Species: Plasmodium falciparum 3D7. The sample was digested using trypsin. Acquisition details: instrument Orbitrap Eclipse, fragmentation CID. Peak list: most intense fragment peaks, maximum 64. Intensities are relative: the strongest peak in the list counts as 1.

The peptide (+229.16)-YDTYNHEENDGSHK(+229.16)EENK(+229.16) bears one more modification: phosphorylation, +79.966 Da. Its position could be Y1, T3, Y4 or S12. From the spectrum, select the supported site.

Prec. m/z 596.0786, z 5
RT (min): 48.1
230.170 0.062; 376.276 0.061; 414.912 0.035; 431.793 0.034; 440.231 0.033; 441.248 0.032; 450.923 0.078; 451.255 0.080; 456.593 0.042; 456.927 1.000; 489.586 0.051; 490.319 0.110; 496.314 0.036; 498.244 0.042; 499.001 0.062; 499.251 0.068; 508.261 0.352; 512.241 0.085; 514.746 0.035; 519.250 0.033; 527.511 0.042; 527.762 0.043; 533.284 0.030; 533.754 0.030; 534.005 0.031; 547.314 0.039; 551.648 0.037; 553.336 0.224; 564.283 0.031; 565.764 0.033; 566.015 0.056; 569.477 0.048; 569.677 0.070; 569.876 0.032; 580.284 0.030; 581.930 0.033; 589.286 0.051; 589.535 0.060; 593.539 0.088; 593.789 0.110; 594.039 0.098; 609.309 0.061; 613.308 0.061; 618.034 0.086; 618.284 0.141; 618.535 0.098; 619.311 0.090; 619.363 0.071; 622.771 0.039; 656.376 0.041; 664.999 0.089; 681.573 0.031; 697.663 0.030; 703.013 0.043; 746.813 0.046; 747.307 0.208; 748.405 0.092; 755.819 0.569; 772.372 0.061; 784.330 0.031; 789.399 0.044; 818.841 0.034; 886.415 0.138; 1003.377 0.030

The site that agrees with b6²⁺ at 512.241, b10²⁺ at 755.819 and b5 at 886.415 is S12 and not Y4. When tested against b6²⁺ at 512.241, b10²⁺ at 755.819 and b5 at 886.415, the placement at S12 holds and the placement at T3 does not. On the basis of b2 at 508.261, b10²⁺ at 755.819 and b5 at 886.415, the site that fits is S12, not Y1. The modification lies on S12, hence (+229.16)-YDTYNHEENDGS(+79.97)HK(+229.16)EENK(+229.16).

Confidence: 0.99
Peak identities: 230.170 (intact tag); 376.276 (y1); 414.912 (y6³⁺); 489.586 (y8³⁺); 490.319 (y2); 508.261 (b2); 512.241 (b6²⁺); 553.336 (y5²⁺); 609.309 (b3); 619.363 (y3); 656.376 (y7-H3PO4²⁺); 697.663 (y13³⁺); 746.813 (b10-H2O²⁺); 747.307 (b10-NH3²⁺); 748.405 (y4); 755.819 (b10²⁺); 772.372 (b4); 784.330 (b11²⁺); 818.841 (b12-H3PO4²⁺); 886.415 (b5)